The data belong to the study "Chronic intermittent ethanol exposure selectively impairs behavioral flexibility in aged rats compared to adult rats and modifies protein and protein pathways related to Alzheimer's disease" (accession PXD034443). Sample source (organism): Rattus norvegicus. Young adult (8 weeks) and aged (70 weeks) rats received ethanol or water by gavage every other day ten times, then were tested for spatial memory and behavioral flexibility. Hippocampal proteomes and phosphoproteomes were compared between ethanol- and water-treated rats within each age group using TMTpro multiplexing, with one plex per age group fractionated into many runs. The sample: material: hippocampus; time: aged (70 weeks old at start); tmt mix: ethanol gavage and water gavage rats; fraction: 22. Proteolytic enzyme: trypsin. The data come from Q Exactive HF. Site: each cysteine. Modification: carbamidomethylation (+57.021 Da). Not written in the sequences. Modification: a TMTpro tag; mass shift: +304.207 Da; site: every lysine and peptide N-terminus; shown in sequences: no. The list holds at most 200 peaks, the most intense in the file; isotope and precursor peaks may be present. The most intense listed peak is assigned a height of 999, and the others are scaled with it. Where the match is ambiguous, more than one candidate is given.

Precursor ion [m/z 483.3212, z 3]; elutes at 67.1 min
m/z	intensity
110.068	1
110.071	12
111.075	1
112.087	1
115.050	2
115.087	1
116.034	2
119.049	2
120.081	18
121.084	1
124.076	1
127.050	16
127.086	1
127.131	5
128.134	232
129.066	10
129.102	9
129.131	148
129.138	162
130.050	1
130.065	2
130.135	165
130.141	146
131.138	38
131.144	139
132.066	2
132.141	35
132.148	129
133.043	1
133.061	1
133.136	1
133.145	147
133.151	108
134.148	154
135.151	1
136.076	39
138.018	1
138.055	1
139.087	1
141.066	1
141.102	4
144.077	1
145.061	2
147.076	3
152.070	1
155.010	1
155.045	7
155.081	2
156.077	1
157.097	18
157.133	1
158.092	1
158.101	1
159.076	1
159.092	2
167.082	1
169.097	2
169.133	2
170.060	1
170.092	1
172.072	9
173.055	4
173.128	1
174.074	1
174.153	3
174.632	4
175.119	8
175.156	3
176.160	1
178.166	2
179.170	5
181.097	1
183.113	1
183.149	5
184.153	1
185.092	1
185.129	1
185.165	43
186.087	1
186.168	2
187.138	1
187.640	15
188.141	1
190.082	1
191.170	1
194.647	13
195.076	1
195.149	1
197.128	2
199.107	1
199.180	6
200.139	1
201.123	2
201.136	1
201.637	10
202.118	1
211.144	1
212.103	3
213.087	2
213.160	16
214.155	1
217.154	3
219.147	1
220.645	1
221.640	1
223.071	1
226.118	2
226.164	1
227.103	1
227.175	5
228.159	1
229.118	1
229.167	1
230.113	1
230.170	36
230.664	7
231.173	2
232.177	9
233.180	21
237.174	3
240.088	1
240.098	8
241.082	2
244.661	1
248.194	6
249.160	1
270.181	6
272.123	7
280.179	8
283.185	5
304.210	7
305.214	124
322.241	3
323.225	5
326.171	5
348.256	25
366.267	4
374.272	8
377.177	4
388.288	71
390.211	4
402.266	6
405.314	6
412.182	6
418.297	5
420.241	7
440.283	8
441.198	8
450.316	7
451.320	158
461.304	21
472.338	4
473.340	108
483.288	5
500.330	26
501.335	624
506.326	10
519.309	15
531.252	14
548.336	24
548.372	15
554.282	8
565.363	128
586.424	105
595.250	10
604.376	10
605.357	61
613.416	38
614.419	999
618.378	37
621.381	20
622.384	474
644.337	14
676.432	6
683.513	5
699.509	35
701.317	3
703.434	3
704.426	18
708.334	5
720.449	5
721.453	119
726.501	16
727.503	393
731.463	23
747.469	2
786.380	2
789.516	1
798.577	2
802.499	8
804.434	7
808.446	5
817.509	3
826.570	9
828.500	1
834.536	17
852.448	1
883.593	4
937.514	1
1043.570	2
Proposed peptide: PVILVGNK (low); alternatively PVLLVGNK (low)
Precursor neutral mass: 1446.942 Da
Peaks accounted for (top candidate): 614.419 b3, 501.335 b2, 622.384 y3, 727.503 b4, 128.134 reporter, 130.135 reporter, 129.138 reporter, 451.320 y1, 134.148 reporter, 129.131 reporter, 133.145 reporter, 130.141 reporter, 131.144 reporter, 132.148 reporter, 565.363 y2, 305.214 intact tag, 721.453 y4, 133.151 reporter, 473.340 a2, 586.424 a3, 605.357 y3-NH3, 185.165 internal-VI-CO, 131.138 reporter, 132.141 reporter, 699.509 a4, 548.336 y2-NH3, 157.097 internal-VG, 704.426 y4-NH3, 834.536 y5, 213.160 internal-VI, 604.376 y3-H2O, 172.072 internal-GN, 129.102 internal-VG-CO, 826.570 b5, 374.272 a1, 199.180 internal-IL-CO, 402.266 b1, 270.181 internal-LVG, 283.185 y2(2+), 227.175 internal-IL, 127.131 reporter, 883.593 b6, 817.509 y5-NH3, 186.168 internal-VI-CO 13C, 798.577 a5, 226.164 y1(2+), 144.077 internal-GN-CO, 133.136 reporter, 158.101 internal-VG 13C, 135.151 reporter